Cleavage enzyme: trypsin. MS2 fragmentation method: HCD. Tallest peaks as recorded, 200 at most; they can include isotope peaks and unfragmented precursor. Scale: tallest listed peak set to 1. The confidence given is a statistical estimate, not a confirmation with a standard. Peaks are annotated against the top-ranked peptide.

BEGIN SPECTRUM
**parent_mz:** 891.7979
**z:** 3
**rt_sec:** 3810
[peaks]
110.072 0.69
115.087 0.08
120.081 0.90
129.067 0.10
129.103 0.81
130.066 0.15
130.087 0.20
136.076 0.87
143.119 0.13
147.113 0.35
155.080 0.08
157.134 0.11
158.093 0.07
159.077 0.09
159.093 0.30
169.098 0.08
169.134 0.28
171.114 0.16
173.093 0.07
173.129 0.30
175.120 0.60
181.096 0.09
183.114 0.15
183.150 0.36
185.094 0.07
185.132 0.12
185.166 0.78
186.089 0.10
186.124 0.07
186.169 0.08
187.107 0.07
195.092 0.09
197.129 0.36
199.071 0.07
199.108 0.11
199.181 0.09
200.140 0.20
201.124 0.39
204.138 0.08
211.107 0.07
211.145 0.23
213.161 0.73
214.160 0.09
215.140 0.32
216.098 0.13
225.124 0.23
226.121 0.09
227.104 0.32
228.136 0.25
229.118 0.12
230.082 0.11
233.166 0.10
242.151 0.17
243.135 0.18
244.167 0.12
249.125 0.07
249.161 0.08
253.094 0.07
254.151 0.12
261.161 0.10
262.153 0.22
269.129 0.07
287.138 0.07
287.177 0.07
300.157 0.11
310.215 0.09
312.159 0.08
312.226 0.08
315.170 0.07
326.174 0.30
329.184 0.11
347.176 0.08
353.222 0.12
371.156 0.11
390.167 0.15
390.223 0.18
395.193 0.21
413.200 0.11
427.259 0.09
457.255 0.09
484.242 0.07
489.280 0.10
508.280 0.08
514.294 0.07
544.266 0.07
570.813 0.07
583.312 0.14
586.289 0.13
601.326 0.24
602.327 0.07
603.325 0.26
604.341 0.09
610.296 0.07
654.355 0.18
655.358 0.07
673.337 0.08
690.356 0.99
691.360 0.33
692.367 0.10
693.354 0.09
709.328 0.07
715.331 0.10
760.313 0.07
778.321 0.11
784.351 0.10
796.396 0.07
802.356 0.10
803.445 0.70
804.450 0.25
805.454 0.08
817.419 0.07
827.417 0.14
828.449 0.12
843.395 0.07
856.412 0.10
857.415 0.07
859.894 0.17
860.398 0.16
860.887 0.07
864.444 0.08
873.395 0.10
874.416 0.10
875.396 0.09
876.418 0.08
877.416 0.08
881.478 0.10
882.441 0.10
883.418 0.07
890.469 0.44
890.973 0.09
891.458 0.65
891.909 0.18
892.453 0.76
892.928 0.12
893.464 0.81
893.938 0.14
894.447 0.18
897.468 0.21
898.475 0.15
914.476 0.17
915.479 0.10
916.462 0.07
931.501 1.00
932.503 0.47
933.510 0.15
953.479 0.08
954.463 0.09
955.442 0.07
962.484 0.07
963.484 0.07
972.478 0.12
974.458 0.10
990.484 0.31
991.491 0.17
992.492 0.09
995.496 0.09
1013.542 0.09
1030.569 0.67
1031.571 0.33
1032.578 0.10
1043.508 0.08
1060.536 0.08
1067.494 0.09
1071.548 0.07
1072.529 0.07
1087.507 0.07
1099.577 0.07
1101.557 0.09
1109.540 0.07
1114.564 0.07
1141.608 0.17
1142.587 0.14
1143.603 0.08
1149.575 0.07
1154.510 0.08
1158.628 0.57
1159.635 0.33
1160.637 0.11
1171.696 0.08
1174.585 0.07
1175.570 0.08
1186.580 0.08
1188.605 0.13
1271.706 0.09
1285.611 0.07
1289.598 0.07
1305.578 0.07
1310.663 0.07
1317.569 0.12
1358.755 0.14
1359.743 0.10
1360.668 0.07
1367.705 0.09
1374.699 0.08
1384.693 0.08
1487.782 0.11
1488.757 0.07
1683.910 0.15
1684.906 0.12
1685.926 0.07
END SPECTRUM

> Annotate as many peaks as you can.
{"175.120": "y1", "262.153": "y2", "489.280": "y4", "603.325": "y5", "690.356": "y6", "803.445": "y7", "931.501": "y8", "1030.569": "y9", "1158.628": "y10", "1271.706": "y11", "1358.755": "y12", "1487.782": "y13", "1683.910": "y15", "213.161": "b2", "312.226": "b3", "427.259": "b4", "514.294": "b5", "601.326": "b6", "827.417": "b8", "990.484": "b9", "158.093": "y1-NH3", "673.337": "y6-NH3", "914.476": "y8-NH3", "1013.542": "y9-NH3", "1141.608": "y10-NH3", "570.813": "y10-H2O^2", "1071.548": "y19-H2O^2", "583.312": "b6-H2O", "972.478": "b9-H2O", "185.166": "a2", "962.484": "a9", "315.170": "int ISN", "326.174": "int PVE", "329.184": "int SIQ", "390.167": "int PEY", "586.289": "int PEYPV", "715.331": "int PEYPVE", "136.076": "Imm-Y", "186.169": "a2 isotope", "602.327": "b6 isotope", "691.360": "y6 isotope", "692.367": "y6 2nd isotope", "804.450": "y7 isotope", "805.454": "y7 2nd isotope", "915.479": "y8-NH3 isotope", "932.503": "y8 isotope", "933.510": "y8 2nd isotope", "963.484": "a9 isotope", "991.491": "b9 isotope", "992.492": "b9 2nd isotope", "1031.571": "y9 isotope", "1032.578": "y9 2nd isotope", "1159.635": "y10 isotope", "1160.637": "y10 2nd isotope", "1684.906": "y15 isotope"}

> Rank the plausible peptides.
1) VIVDSSPEYPVESIQVQISNVQSR (prob. 99%)